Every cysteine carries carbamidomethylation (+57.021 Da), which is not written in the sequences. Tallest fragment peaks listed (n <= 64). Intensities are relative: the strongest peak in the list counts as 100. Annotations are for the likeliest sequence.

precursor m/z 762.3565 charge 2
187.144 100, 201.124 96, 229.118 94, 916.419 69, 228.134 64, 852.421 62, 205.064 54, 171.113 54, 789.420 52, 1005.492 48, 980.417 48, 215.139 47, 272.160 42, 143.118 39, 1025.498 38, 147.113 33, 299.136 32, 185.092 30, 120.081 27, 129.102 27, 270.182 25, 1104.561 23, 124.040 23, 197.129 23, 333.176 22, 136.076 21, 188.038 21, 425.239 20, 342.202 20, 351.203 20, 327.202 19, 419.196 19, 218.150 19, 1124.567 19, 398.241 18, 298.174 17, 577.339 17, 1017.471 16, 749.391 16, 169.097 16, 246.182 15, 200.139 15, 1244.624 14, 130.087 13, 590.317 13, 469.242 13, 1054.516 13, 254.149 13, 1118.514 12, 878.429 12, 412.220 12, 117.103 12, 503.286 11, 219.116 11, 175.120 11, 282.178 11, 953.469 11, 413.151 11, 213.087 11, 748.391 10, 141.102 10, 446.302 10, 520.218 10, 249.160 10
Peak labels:
175.120  y1 +R
980.417  y8
229.118  b2 +DI
342.202  b3 +L
520.218  y4-CH4SO
916.419  y8-CH4SO
1017.471  y9-CH4SO
1118.514  y10-CH4SO
425.239  b4-H2O
201.124  a2
Ranking:
- DILTTPAIDDM[+15.9949]M[+15.9949]R - highly likely, 90%
Chemical formula: C62H106N16O24S2 | Monoisotopic mass: 1522.7007 Da | Error: -1.5 ppm | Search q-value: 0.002 | Observed mass: 1522.698 Da | Residues whose order the peaks leave open: D1-I2, P6-M12

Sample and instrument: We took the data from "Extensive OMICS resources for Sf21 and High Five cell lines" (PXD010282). Organisms in this study: Spodoptera frugiperda and Trichoplusia ni. Recorded for this sample: strain: Sf21; material: cells; extract: tryptic peptides, high pH reversed-phase prefractionated; method: MaxQuant Andromeda peak list, HCD FTMS. Digestion protease: trypsin. Charge deconvolution was applied to those fragments whose charge was readable.